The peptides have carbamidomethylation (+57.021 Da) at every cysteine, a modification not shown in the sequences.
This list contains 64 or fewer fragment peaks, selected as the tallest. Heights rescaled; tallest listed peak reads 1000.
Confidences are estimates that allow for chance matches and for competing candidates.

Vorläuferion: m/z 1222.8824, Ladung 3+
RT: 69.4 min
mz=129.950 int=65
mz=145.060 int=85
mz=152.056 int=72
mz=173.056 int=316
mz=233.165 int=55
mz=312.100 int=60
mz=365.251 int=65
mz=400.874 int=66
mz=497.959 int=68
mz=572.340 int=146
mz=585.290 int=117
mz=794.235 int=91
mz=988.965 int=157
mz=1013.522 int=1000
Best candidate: not identified

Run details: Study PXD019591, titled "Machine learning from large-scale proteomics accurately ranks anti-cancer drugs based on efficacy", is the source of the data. Origin (species): Homo sapiens. Recorded for this sample: material: cancer cell line. Proteins were subjected to digestion with trypsin. Instrument: Q Exactive Plus.